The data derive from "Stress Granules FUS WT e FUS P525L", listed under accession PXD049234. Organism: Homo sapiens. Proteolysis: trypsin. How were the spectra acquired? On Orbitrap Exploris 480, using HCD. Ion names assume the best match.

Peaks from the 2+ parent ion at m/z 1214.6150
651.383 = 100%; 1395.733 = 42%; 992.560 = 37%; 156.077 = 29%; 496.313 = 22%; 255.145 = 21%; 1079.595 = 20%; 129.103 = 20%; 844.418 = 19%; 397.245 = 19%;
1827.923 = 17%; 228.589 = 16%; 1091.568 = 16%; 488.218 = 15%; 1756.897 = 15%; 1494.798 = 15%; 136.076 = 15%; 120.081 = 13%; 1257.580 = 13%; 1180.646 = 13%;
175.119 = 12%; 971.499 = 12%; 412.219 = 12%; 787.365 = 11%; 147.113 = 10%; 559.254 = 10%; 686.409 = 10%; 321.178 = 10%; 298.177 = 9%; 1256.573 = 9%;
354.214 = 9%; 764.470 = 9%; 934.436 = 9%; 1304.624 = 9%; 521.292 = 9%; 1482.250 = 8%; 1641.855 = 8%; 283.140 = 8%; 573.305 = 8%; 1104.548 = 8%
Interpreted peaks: 156.08: y1 +H, 255.15: y2 +V, 354.21: y3 +V, 651.38: y6 +PSI, 764.47: y7 +I, 992.56: y9 +PM, 1079.60: y10 +S, 1180.65: y11 +T, 1395.73: y13 +SQ, 1494.80: y14 +V, 1641.86: y15 +F, 1756.90: y16 +D, 1827.92: y17 +A, 488.22: b5, 787.37: b8 +LAD, 934.44: b9 +F, 298.18: int(IPS), 397.25: int(PSIV), 496.31: int(PSIVV), 120.08: F immonium
Sequences that fit: {"IGEGMLADFVSQTSPMIPSIVVH": "firm"}
Mods: none
Elemental formula: C108H174N26O33S2
Theoretical neutral mass: 2427.2178 Da
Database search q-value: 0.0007
From protein: Rac GTPase-activating protein 1 (RACGAP1, Q9H0H5)
Location: 346-368
Species: Homo sapiens
Order not fixed by the main ion series: I1-M5, S11-Q12, P15-M16, P18-I20